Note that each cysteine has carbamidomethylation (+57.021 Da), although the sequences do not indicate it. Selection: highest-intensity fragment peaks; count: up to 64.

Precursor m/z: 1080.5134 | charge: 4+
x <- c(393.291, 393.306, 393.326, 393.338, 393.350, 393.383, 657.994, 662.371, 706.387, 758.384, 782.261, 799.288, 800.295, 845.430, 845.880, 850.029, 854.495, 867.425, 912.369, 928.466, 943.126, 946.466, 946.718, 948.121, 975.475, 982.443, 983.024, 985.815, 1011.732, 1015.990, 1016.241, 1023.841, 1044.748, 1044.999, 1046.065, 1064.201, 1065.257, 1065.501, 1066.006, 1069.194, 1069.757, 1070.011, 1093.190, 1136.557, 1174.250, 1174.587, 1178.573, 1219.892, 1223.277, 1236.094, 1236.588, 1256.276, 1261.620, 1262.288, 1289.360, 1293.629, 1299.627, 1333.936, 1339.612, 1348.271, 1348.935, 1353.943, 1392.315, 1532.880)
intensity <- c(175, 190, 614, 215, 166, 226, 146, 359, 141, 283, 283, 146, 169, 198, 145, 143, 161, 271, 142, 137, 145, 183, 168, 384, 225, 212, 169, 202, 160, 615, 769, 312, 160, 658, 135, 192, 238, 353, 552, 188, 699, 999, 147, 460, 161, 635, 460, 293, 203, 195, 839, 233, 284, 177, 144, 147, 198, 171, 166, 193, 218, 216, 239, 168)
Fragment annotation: -
Top candidate: no peptide assigned
Neutral mass: 4318.024 Da

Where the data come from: Sample from Mus musculus. Urinary exosomes from five humanized sickle cell disease (Townes) mice were compared at 2 months (no albuminuria) and 4 months (albuminuria) of age. The aim was to find proteins whose excretion rises with albuminuria as candidate biomarkers of sickle nephropathy. Each sample was run in triplicate with label-free quantitation. Experimental condition: genotype: humanized sickle cell disease (Townes); material: urinary exosomes. Cleavage enzyme: trypsin. The fragmentation method was CID, and the measurements were made on LTQ Orbitrap.